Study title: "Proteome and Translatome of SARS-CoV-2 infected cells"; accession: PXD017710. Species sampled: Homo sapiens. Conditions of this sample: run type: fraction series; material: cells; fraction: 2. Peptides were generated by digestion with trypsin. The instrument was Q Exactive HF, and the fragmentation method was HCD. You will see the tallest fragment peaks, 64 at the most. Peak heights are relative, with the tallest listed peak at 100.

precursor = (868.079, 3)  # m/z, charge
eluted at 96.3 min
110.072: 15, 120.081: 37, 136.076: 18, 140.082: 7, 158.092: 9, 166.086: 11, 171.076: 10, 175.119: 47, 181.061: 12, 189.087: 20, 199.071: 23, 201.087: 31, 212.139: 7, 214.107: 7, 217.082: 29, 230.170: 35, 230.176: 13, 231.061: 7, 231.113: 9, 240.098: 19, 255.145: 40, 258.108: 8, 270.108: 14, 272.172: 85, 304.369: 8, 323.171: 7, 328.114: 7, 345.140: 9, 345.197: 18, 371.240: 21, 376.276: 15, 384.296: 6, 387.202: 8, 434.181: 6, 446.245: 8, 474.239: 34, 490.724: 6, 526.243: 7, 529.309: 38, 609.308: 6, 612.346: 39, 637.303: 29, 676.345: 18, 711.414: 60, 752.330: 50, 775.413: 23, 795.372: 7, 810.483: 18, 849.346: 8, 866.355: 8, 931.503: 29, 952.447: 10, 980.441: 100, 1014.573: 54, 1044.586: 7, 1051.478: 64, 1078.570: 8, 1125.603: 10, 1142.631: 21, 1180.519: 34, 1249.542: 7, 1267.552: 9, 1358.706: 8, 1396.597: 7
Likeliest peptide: (tmt)-DEYDDLAESEQFGVVM(ox)GTVPR
Probability: 0.99
Modifications: a TMT 6/10/11-plex tag on the N-terminus and oxidation on M16
Matched intensity: 84%
Neutral mass: 2601.215 Da
Stretches of unproven order: D5-L6, G13-V14, G17-T18
Assignments:
110.072: 15 <?>, 120.081: 37 <imm. F>, 136.076: 18 <imm. Y>, 140.082: 7 <?>, 158.092: 9 <y1-NH3>, 166.086: 11 <?>, 171.076: 10 <?>, 175.119: 47 <y1>, 181.061: 12 <?>, 189.087: 20 <internal ES-CO>, 199.071: 23 <internal ES-H2O>, 201.087: 31 <internal AE>, 212.139: 7 <?>, 214.107: 7 <?>, 217.082: 29 <internal ES>, 230.170: 35 <tag ion>, 230.176: 13 <?>, 231.061: 7 <internal DD>, 231.113: 9 <?>, 240.098: 19 <internal EQ-H2O>, 255.145: 40 <y2-NH3>, 258.108: 8 <internal EQ>, 270.108: 14 <?>, 272.172: 85 <y2>, 304.369: 8 <?>, 323.171: 7 <?>, 328.114: 7 <?>, 345.140: 9 <internal SEQ>, 345.197: 18 <b1>, 371.240: 21 <y3>, 376.276: 15 <?>, 384.296: 6 <?>, 387.202: 8 <?>, 434.181: 6 <?>, 446.245: 8 <a2>, 474.239: 34 <b2>, 490.724: 6 <?>, 526.243: 7 <?>, 529.309: 38 <y5>, 609.308: 6 <a3>, 612.346: 39 <y6-CH4SO>, 637.303: 29 <b3>, 676.345: 18 <y6>, 711.414: 60 <y7-CH4SO>, 752.330: 50 <b4>, 775.413: 23 <y7>, 795.372: 7 <?>, 810.483: 18 <y8-CH4SO>, 849.346: 8 <b5-H2O>, 866.355: 8 <?>, 931.503: 29 <y9>, 952.447: 10 <a6>, 980.441: 100 <b6>, 1014.573: 54 <y10-CH4SO>, 1044.586: 7 <?>, 1051.478: 64 <b7>, 1078.570: 8 <y10>, 1125.603: 10 <?>, 1142.631: 21 <y11-CH4SO>, 1180.519: 34 <b8>, 1249.542: 7 <b9-H2O>, 1267.552: 9 <b9>, 1358.706: 8 <y13-CH4SO>, 1396.597: 7 <b10>